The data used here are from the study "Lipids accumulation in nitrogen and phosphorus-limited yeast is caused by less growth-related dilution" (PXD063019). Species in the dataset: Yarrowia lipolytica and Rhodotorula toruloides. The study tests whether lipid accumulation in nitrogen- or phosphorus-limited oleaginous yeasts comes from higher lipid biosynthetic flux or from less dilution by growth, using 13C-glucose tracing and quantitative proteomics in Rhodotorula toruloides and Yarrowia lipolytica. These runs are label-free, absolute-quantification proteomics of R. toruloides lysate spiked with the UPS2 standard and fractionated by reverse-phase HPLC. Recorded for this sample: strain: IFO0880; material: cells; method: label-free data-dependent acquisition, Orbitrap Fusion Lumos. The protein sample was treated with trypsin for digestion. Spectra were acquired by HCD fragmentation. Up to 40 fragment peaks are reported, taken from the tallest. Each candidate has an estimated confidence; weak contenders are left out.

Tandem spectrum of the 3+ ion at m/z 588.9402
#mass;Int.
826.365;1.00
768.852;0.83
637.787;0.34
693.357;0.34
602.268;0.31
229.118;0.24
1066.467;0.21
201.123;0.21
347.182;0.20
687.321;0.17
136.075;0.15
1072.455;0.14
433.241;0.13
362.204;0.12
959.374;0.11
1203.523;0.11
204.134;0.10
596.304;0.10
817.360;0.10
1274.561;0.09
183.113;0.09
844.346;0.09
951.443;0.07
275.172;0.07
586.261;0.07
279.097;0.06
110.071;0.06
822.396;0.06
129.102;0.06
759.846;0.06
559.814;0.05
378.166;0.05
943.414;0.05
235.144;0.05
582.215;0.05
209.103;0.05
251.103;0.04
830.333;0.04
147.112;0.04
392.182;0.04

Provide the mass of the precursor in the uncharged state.
1763.799 Da, i.e. (m/z − 1.00728) × 3.

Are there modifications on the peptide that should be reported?
None.

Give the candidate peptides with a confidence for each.
IDYVAHDEEPYASAGK 99%

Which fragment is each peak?
| m/z | ion |
|---|---|
| 147.112 | y1 |
| 204.134 | y2 |
| 275.172 | y3 |
| 362.204 | y4 |
| 433.241 | y5 |
| 596.304 | y6 |
| 693.357 | y7 |
| 347.182 | y7++ |
| 822.396 | y8 |
| 951.443 | y9 |
| 1066.467 | y10 |
| 1203.523 | y11 |
| 602.268 | y11++ |
| 1274.561 | y12 |
| 637.787 | y12++ |
| 687.321 | y13++ |
| 768.852 | y14++ |
| 826.365 | y15++ |
| 229.118 | b2 |
| 392.182 | b3 |
| 943.414 | b8 |
| 1072.455 | b9 |
| 129.102 | y1-H2O |
| 759.846 | y14-H2O++ |
| 817.360 | y15-H2O++ |
| 201.123 | a2 |
| 209.103 | AH internal |
| 251.103 | DY-CO internal |
| 279.097 | DY internal |
| 378.166 | DYV internal |
| 110.071 | Imm-H |
| 136.075 | Imm-Y |

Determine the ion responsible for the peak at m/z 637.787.
Identity of m/z 637.787: y12++ - the last 12 residues (AHDEEPYASAGK), charge 2+.

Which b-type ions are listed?
b2, b3, b8 and b9.